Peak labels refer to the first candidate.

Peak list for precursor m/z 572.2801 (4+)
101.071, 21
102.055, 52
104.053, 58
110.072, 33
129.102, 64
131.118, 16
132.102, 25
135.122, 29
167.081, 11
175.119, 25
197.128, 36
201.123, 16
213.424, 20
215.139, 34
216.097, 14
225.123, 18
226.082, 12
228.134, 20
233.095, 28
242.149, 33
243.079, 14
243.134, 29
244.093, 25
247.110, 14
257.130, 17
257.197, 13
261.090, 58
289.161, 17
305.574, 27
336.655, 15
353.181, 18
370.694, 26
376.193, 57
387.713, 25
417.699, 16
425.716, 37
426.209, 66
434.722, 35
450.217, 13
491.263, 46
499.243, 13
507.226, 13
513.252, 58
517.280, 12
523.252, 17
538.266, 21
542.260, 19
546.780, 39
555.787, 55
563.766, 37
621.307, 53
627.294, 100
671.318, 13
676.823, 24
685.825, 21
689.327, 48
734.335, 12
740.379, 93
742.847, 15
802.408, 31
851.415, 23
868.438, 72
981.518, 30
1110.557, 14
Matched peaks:
- 101.071: imm(Q)
- 102.055: imm(E)
- 104.053: imm(M)
- 110.072: imm(H)
- 129.102: b2++
- 175.119: y1+
- 215.139: internal-EI-CO
- 216.097: internal-NE-CO
- 225.123: internal-EI-H2O
- 226.082: internal-NE-H2O
- 228.134: internal-LN
- 233.095: internal-ME-CO
- 242.149: internal-IQ
- 243.079: internal-ME-H2O
- 243.134: internal-EI
- 244.093: internal-NE
- 257.130: y4++
- 257.197: b2+
- 261.090: internal-ME
- 289.161: y2+
- 336.655: b6-NH3++
- 370.694: y6++
- 376.193: y3+
- 425.716: y7-H2O++
- 426.209: y7-NH3++
- 434.722: y7++
- 450.217: b8-NH3++
- 491.263: y8++
- 513.252: y4+
- 517.280: b4+
- 523.252: b9++
- 546.780: y9-H2O++
- 555.787: y9++
- 621.307: y10++
- 627.294: y5+
- 671.318: b6-H2O+
- 676.823: y11-H2O++
- 685.825: y11++
- 689.327: b6+
- 734.335: y12-NH3++
- 740.379: y6+
- 742.847: y12++
- 802.408: b7+
- 851.415: y7-NH3+
- 868.438: y7+
- 981.518: y8+
- 1110.557: y9+
Interpretation: KKMEGDLNEMEIQLNHSNR (99%)
Mods: none
Explained intensity: 82%
Backbone bonds with an ion: 15 of 18
Residues the ladder does not order: M3-E4, G5-D6

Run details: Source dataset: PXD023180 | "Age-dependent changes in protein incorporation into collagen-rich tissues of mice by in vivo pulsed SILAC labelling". In terms of species, the sample is from Mus musculus. Bone/cartilage: DTT/IAA, 4 M GuHCl, trypsin; plasma and cryomilled skin: urea/SDS extraction, methanol/chloroform precipitation, trypsin; C18 SPE. Nano-LC (50 cm EASY-Spray, 60 min gradient) on Orbitrap Fusion Lumos or Q Exactive HF. Sample conditions: treatment: pulsed SILAC heavy lysine diet. Protein cleavage by trypsin. Peptides were fragmented with HCD.